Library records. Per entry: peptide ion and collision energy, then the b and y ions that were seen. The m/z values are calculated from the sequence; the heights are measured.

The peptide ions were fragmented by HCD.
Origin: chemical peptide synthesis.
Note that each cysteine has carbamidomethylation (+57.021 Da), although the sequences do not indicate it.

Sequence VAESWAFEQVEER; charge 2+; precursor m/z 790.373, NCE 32
171.1128 42 b2
175.1190 21 y1
300.1554 21 b3
304.1616 14 y2
433.2041 15 y3
532.2725 9 y4
660.3311 18 y5
789.3737 34 y6
936.4421 85 y7
1007.4792 100 y8
1193.5586 36 y9
1280.5906 31 y10
1409.6332 11 y11

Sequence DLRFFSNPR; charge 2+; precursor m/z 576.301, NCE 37
175.1190 11 y1
229.1183 6 b2
272.1717 8 y2
385.2194 6 b3
386.2146 3 y3
462.2459 4 y7^2
473.2467 10 y4
518.7880 100 y8^2
532.2878 2 b4
620.3151 16 y5
679.3562 2 b5
766.3882 6 b6
767.3835 34 y6
880.4312 15 b7
977.4839 2 b8

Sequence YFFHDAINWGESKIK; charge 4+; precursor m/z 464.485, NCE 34
147.1128 55 y1
159.1128 5 y4^3
202.1270 2 y5^3
238.1656 7 y4^2
260.1969 30 y2
298.1368 4 b4^2
311.1390 7 b2
331.1976 5 y6^2
355.6503 4 b5^2
388.2918 10 y3
424.2372 5 y7^2
475.3239 49 y4
481.2587 5 y8^2
595.2664 2 b4
604.3665 35 y5
630.8328 3 y11^2
661.3879 100 y6
710.2933 6 b5
781.3304 22 b6
847.4672 21 y7
894.4145 9 b7
961.5101 8 y8
1008.4574 6 b8

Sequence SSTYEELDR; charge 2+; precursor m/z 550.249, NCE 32
175.0713 20 b2
175.1190 30 y1
276.1190 5 b3
290.1459 11 y2
331.1612 1 y5^2
403.2299 23 y3
412.6929 11 y6^2
439.1823 1 b4
463.2167 3 y7^2
532.2725 53 y4
568.2249 1 b5
661.3151 100 y5
824.3785 73 y6
925.4261 35 y7
1012.4582 3 y8

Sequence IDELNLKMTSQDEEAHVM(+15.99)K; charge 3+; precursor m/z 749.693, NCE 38
147.1128 11 y1
229.1183 100 b2
294.1482 43 y2
301.1600 1 y5^2
358.1609 75 b3
393.2166 21 y3
430.2025 2 y7^2
471.2449 7 b4
530.2755 27 y4
585.2878 25 b5
601.3126 21 y5
698.3719 7 b6
730.3552 10 y6
775.3529 7 y13^2
831.8949 2 y14^2
859.3978 12 y7
859.4011 12 b15^2
888.9164 2 y15^2
945.4584 5 y16^2
957.5074 2 b8
974.4247 13 y8
1102.4834 2 y9
1189.5154 8 y10
1290.5631 9 y11
1421.6035 9 y12

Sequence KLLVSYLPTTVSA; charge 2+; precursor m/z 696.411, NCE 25
177.0870 100 y2
242.1863 3 b2
276.1554 18 y3
355.2704 7 b3
377.2031 6 y4
409.2627 1 b7^2
454.3388 31 b4
457.7891 5 b8^2
478.2508 2 y5
508.3130 3 b9^2
558.8368 20 b10^2
575.3035 63 y6
608.3710 12 b11^2
651.8870 37 b12^2
688.3876 14 y7
704.4341 21 b6
817.5182 100 b7
851.4509 1 y8
914.5710 2 b8
938.4829 3 y9
1015.6187 17 b9
1037.5514 1 y10
1116.6664 46 b10
1215.7347 37 b11

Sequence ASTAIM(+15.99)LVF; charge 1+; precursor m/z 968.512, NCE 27
166.0863 3 y1
260.1241 9 b3
265.1547 5 y2
331.1612 44 b4
444.2453 42 b5
525.2741 19 y4
591.2807 93 b6
638.3582 7 y5
704.3647 100 b7
803.4332 52 b8

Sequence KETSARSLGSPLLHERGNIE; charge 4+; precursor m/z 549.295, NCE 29
148.0604 100 y1
258.1448 3 b2
261.1445 10 y2
337.1850 4 b6^2
427.7094 47 y7^2
484.2514 33 y8^2
493.2756 10 b14^3
509.2698 33 b10^2
517.2617 4 b5
536.2898 5 b15^3
540.7935 36 y9^2
557.7962 6 b11^2
559.9725 5 y15^3
588.3100 13 y5
588.3235 13 b16^3
589.3198 10 y10^2
614.3383 45 b12^2
645.3449 50 b18^3
646.3448 69 y18^3
661.3466 9 y12^2
670.8802 22 b13^2
683.0396 19 b19^3
689.3590 92 y19^3
717.3526 28 y6
760.3948 13 b7
854.4115 34 y7
967.4955 21 y8
967.5137 21 b18^2

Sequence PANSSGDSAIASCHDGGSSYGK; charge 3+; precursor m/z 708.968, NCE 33
147.1128 21 y1
169.0972 100 b2
204.1343 53 y2
283.1401 58 b3
367.1976 21 y3
370.1721 17 b4
454.1989 15 y9^2
457.2041 6 b5
534.2142 12 y10^2
541.2617 7 y5
577.7302 21 y11^2
598.2831 7 y6
613.2488 34 y12^2
629.2526 12 b7
655.3046 43 y7
669.7908 22 y13^2
716.2845 6 b8
735.7993 4 b15^2
748.8254 22 y15^2
770.3315 51 y8
787.3217 22 b9
806.3388 5 y16^2
834.8495 35 y17^2
878.3656 33 y18^2
900.4058 6 b10
907.3904 39 y9
921.8816 30 y19^2
961.3845 4 b20^2
978.9031 42 y20^2
1014.4216 24 y21^2
1067.4211 25 y10
1154.4531 55 y11
1225.4902 78 y12
1338.5743 27 y13
1409.6115 10 y14
1496.6434 5 y15
1611.6704 4 y16
1668.6919 4 y17

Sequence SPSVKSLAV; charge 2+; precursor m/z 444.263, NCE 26
118.0863 64 y1
185.0921 49 b2
189.1234 39 y2
272.1241 6 b3
350.2054 5 b7^2
352.2211 2 y7^2
371.1925 5 b4
385.7240 17 b8^2
389.2395 2 y4
400.7475 100 y8^2
499.2875 4 b5
517.3344 25 y5
616.4028 16 y6
699.4036 31 b7
703.4349 74 y7
770.4407 74 b8
800.4876 5 y8

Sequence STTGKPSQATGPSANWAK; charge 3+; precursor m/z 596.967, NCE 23
147.1128 11 y1
189.0870 53 b2
218.1499 5 y2
290.1347 2 b3
347.1561 2 b4
387.2007 90 y7^2
394.2009 11 b8^2
404.2292 2 y3
415.7114 57 y8^2
429.7194 23 b9^2
466.2352 36 y9^2
475.2511 9 b5
480.2433 29 b10^2
501.7538 7 y10^2
508.7540 23 b11^2
518.2722 7 y4
557.2804 4 b12^2
565.7831 2 y11^2
589.3093 12 y5
600.7964 3 b13^2
657.8255 8 y13^2
676.3413 12 y6
750.3837 23 y15^2
773.3940 98 y7
786.3761 4 b16^2
787.3945 16 b8
800.9075 100 y16^2
830.4155 76 y8
858.4316 22 b9
931.4632 27 y9
959.4792 17 b10
1002.5003 10 y10
1016.5007 15 b11
1314.6437 2 y13

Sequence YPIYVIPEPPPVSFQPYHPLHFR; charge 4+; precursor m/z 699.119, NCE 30
175.1190 5 y1
261.1234 5 b2
322.1874 3 y2
335.1952 6 y5^2
374.2074 18 b3
403.7246 6 y6^2
459.2463 6 y3
533.7827 13 y8^2
537.2708 13 b4
542.2843 15 y13^3
572.3303 3 y4
574.6352 100 y14^3
597.8120 1 y9^2
606.9861 84 y15^3
636.3392 34 b5
669.3831 58 y5
671.3462 5 y10^2
714.8622 27 y11^2
749.4232 67 b6
764.3964 13 y12^2
806.4420 14 y6
812.9228 94 y13^2
846.4760 2 b7
861.4492 100 y14^2
909.9756 30 y15^2
969.5054 4 y7
975.5186 61 b8
1066.5581 47 y8
1072.5714 1 b9
1194.6167 5 y9
1341.6851 4 y10
1428.7172 5 y11

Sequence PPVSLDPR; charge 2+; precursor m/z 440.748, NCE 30
175.1190 9 y1
195.1128 3 b2
272.1717 100 y2
294.1812 4 b3
381.2133 2 b4
387.1987 1 y3
392.2216 18 y7^2
494.2973 1 b5
500.2827 2 y4
587.3148 27 y5
609.3243 42 b6
686.3832 13 y6
783.4359 25 y7